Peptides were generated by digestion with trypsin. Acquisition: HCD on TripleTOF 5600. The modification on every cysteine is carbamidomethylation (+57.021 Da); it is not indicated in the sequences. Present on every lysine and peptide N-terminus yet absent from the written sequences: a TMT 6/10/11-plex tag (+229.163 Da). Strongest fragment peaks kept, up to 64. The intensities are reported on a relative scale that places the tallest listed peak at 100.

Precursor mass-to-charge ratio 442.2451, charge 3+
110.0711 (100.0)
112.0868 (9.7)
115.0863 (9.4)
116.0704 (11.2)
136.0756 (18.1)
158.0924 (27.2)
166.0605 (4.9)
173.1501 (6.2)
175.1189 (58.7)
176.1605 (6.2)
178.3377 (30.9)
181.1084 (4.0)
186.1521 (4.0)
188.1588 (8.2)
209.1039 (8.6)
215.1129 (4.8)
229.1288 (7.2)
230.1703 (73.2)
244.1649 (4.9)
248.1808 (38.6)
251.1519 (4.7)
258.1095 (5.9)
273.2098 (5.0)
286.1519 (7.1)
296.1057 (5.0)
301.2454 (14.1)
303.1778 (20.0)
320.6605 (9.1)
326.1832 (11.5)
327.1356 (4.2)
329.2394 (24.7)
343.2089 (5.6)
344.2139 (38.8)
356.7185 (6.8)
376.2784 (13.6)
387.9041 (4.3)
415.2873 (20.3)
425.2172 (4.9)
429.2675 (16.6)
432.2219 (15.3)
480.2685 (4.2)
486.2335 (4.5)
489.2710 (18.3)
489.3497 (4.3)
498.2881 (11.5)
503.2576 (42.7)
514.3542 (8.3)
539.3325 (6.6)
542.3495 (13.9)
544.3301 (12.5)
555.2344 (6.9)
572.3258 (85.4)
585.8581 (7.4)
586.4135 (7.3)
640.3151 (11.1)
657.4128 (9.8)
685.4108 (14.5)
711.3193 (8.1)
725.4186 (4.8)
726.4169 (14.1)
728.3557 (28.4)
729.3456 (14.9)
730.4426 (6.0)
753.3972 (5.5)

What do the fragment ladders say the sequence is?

The 3+ precursor at m/z 442.2451 corresponds to a neutral mass of 1323.713 Da.

y series read C-terminus first; origin at water plus a proton (19.018):
y1 175.1189: +156.1011 = R
y 303.1778: +128.0589 = a mass that would fit Q, or A + G
y 432.2219: +129.0441 = E
y 503.2576: +71.0357 = A
y 640.3151: +137.0575 = H
y 753.3972: +113.0821 = L/I
Final y -> MH+: 571.32 = a mass that would fit R + W, after taking off the terminal +229.16

We read the b series from the N-terminus, starting from a proton (1.007):
b1 344.2139: +343.2066 = N with the terminal +229.16
b3 572.3258: +228.1119 = a mass that would fit D + L/I, or E + V, or M + P
b4 685.4108: +113.0850 = L/I

Partial sequence: N[gap 228.1119]LHAE[gap 128.0589]R. I and L are not distinguished.

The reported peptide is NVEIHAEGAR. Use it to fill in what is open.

- VE: calculated 228.111, observed 228.1119
- GA: calculated 128.059, observed 128.0589
Its calculated mass is 1323.710 Da, and the precursor gives 1323.713.

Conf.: 99%
Assignments:
110.0711  imm H
112.0868  imm R-NH3
158.0924  y1-NH3
175.1189  y1
181.1084  internal HA-CO
209.1039  internal HA
229.1288  y2-NH3
230.1703  tag ion
251.1519  internal IH
258.1095  internal AEG
286.1519  y3-NH3
303.1778  y3
320.6605  y6^2
344.2139  b1
415.2873  a2
432.2219  y4
486.2335  y5-NH3
503.2576  y5
544.3301  a3
572.3258  b3
640.3151  y6
657.4128  a4
685.4108  b4
753.3972  y7